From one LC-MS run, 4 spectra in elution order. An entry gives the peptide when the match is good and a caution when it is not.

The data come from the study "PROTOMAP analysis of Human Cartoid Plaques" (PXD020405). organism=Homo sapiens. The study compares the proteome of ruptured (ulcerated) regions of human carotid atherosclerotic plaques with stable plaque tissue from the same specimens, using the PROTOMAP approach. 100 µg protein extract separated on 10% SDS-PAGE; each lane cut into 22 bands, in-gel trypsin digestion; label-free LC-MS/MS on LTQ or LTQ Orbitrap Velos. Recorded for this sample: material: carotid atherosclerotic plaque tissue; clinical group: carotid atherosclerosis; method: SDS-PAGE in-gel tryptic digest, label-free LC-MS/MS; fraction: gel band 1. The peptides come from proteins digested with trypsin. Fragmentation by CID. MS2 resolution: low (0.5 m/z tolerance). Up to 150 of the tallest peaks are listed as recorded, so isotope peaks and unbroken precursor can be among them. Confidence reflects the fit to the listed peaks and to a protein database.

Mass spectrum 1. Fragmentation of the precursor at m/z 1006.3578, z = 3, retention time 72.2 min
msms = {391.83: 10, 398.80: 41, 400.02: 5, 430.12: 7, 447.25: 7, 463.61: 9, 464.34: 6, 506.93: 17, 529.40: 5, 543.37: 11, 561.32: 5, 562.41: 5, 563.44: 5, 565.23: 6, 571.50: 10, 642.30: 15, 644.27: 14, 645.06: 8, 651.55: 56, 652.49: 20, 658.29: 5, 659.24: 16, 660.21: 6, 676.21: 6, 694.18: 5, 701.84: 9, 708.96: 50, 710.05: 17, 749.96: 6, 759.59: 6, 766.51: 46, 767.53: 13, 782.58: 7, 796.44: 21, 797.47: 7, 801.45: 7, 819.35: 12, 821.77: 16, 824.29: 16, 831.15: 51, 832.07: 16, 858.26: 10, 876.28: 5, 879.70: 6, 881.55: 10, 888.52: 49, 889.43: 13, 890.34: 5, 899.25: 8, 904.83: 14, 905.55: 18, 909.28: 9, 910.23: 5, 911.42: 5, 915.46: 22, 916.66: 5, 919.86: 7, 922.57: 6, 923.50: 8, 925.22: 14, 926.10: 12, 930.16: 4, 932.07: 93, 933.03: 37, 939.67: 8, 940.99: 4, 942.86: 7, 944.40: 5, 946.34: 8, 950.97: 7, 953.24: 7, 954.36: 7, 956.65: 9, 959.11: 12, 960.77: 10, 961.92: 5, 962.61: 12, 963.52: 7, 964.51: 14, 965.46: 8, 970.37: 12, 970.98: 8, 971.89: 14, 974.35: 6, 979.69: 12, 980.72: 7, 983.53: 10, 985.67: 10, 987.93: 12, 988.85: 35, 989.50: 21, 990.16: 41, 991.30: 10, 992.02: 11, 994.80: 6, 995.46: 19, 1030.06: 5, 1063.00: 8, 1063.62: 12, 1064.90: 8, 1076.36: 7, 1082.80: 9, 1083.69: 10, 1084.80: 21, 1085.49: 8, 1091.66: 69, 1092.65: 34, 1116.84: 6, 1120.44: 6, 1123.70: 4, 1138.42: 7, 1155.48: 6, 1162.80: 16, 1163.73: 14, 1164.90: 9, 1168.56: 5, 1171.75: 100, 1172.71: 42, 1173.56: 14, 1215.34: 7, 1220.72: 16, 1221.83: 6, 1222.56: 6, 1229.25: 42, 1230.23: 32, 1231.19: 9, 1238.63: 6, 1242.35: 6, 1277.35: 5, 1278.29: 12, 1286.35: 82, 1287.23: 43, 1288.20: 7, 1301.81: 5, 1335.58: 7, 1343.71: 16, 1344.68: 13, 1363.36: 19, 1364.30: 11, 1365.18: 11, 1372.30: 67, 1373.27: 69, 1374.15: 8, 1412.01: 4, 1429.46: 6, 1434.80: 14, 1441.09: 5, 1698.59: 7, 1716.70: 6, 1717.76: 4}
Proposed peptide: C[+57.0215]NGDNDC[+57.0215]GDFSDEDDC[+57.0215]ESEPRPPC[+71.0371]R (70%)
Fragment assignments: y19++ (1171.75); y15++ (932.07); b22++ or y21++ (1286.35); y18++ (1091.66); y23++ (1372.30); y10++ (651.55); y13++ (831.15); y11++ or y17+++ (708.96); y14++ (888.52); y12++ (766.51); y20++ (1229.25); y6++ (398.80); y6+ (796.44); y8-NH3+ (995.46); y8++ (506.93); b6-NH3+ (659.24); y22++ (1343.71); y4+ (543.37); y9++ (571.50); y17++ (1063.00); b4-NH3+ (430.12); y6+ 13C (797.47); b11+ (1242.35); b6+ (676.21); b10+ (1155.48); b15+ (1716.70); b6-NH3+ 13C (660.21); b5+ (561.32); b8-NH3+ (876.28); b15+ 13C (1717.76)

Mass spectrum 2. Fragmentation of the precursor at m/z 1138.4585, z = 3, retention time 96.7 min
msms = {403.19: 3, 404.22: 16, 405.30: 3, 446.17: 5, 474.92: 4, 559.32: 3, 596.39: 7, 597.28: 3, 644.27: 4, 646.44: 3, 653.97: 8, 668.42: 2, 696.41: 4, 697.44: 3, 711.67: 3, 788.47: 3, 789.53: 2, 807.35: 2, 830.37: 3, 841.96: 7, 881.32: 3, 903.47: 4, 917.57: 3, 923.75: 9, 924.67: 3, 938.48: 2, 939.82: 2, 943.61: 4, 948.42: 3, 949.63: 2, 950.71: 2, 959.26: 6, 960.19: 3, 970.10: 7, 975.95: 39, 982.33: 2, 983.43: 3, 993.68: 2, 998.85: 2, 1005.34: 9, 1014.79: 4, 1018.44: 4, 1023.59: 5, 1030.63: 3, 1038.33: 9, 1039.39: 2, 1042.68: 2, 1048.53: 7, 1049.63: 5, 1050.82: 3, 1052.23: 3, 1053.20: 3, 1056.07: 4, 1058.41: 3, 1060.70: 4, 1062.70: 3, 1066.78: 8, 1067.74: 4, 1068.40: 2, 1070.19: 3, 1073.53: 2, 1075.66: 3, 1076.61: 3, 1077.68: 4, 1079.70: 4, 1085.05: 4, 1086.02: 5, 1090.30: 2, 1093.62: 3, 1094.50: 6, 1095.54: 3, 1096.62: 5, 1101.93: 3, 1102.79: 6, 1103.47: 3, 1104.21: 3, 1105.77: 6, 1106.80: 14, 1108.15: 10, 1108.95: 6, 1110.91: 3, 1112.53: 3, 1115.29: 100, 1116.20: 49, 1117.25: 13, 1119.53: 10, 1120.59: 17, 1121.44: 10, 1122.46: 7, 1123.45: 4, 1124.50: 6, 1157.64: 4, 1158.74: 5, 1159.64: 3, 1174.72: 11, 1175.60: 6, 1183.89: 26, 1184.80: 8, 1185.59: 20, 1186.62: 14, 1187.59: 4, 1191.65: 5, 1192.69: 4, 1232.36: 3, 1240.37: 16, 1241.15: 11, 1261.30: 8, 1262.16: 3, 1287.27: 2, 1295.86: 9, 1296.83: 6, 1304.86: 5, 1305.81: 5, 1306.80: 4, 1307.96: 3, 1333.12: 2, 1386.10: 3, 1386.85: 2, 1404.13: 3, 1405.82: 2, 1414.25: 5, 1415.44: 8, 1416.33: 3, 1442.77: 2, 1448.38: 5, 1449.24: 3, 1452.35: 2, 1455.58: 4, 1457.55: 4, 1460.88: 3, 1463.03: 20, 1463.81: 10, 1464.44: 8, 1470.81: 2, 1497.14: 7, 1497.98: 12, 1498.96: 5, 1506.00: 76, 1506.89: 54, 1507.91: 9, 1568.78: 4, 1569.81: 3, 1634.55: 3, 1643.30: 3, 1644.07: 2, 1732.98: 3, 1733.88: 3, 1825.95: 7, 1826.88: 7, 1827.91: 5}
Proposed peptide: unknown

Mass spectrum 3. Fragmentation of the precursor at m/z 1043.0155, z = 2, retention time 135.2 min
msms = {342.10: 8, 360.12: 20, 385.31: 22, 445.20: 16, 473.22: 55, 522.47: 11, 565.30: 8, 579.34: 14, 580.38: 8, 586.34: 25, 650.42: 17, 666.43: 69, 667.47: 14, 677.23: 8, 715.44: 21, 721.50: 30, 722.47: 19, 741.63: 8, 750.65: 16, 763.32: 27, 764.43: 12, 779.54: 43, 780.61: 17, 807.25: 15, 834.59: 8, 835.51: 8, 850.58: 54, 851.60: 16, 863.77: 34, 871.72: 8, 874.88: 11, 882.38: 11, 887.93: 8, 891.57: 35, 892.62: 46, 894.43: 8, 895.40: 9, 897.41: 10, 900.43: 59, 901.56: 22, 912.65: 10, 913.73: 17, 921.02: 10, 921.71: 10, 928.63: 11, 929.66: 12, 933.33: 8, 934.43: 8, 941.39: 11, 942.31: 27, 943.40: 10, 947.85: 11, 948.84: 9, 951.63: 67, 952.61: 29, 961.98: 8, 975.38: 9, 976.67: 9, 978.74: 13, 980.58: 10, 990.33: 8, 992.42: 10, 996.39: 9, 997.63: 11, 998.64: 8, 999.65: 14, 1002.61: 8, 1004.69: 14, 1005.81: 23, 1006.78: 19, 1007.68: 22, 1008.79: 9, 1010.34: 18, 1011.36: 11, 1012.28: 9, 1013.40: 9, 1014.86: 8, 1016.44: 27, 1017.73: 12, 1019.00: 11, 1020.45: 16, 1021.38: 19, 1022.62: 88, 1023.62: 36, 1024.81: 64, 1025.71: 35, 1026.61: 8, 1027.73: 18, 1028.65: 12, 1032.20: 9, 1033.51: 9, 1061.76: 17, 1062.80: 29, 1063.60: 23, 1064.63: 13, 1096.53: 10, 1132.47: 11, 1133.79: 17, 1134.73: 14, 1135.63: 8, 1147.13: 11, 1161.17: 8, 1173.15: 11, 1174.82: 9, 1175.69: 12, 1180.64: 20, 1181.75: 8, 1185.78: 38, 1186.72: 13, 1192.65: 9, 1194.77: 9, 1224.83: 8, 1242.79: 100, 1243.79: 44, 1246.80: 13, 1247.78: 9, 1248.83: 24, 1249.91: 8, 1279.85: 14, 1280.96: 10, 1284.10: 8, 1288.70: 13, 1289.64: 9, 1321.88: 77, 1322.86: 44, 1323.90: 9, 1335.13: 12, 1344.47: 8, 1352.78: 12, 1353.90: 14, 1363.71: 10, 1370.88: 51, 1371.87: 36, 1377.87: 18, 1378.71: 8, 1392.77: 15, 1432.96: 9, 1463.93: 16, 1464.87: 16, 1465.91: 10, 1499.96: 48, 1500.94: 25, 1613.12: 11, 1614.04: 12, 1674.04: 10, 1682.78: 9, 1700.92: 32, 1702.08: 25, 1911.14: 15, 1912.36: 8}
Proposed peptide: [+27.9949]-SEDLLEQGYATALSGHPLR (80%); else S[+27.9949]EDLLEQGYATALSGHPLR (5%)
Species: Homo sapiens
Fragment assignments for the first candidate: y12+ (1242.79); y10+ (1022.62); y6+ (666.43); y9+ (951.63); b8+ (900.43); b4+ (473.22); y8+ (850.58); y13+ (1370.88); y14+ (1499.96); y12+ 13C (1243.79); y7+ (779.54); y11+ (1185.78); y10+ 13C (1023.62); y13+ 13C (1371.87); y16++ (863.77); b16+ (1700.92); y9+ 13C (952.61); y14+ 13C (1500.94); b16+ 13C (1702.08); b5+ (586.34); b8+ 13C (901.56); y3+ (385.31); b6+ (715.44); b3+ (360.12); y7+ 13C (780.61); y14++ (750.65); y8+ 13C (851.60); y15++ (807.25); y5+ (579.34); y10-H2O+ (1004.69); y6+ 13C (667.47); b12-H2O+ (1288.70); y11+ 13C (1186.72); y13-H2O+ (1352.78); b8-H2O+ (882.38); y4+ (522.47); y17++ (921.02); b3-H2O+ (342.10); y12-H2O+ (1224.83); y14-H2O++ (741.63)

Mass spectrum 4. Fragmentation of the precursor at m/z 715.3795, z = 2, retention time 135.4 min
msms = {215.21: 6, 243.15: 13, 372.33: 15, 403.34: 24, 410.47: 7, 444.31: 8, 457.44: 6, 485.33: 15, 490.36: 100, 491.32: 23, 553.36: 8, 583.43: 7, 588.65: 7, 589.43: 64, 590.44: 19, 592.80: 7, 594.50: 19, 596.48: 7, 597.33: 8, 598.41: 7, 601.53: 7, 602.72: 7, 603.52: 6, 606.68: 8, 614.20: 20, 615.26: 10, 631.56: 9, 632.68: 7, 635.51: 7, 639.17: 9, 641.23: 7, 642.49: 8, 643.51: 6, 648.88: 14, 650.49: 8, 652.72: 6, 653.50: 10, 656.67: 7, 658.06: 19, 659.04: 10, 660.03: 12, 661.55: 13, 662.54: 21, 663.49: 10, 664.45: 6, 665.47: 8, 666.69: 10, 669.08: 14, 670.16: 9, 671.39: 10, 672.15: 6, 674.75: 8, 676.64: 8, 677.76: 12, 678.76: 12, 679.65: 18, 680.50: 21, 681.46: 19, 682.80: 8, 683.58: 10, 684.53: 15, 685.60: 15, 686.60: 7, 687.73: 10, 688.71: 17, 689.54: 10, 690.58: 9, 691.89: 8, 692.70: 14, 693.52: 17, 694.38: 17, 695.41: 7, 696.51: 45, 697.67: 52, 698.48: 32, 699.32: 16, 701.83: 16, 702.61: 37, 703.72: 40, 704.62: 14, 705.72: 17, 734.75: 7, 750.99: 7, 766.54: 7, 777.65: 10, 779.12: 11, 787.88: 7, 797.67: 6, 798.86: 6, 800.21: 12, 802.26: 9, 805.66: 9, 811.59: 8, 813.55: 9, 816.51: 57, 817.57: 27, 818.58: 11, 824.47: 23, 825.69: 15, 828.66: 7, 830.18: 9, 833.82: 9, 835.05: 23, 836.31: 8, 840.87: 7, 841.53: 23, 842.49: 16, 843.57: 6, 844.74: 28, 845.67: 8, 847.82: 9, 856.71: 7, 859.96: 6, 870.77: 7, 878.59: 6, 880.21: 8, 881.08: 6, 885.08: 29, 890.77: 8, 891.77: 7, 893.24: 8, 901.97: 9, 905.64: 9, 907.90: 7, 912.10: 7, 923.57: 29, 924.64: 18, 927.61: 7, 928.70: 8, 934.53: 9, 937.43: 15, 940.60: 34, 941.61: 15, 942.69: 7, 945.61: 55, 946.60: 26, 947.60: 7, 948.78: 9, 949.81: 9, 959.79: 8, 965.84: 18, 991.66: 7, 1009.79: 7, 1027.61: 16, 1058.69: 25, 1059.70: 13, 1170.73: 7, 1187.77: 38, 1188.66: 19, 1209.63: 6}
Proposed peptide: LEELENLVSS[+27.9949]LR (80%)
Fragment assignments: y4+ (490.36); y5+ (589.43); y7+ (816.51); y8+ (945.61); y10+ (1187.77); y6+ (702.61); b8+ (940.60); b8-NH3+ (923.57); y7+ 13C (817.57); y8+ 13C (946.60); y9+ (1058.69); y3+ (403.34); b7+ (841.53); y4+ 13C (491.32); b7-NH3+ (824.47); y10++ (594.50); y10+ 13C (1188.66); y5+ 13C (590.44); b8-NH3+ 13C (924.64); b9+ (1027.61); b7+ 13C (842.49); b3+ (372.33); b8+ 13C (941.61); y6-H2O+ (684.53); b4+ (485.33); b2+ (243.15); y9+ 13C (1059.70); b5-H2O+ (596.48); y8-H2O+ (927.61); y10-NH3+ (1170.73); a2+ (215.21); a4+ (457.44)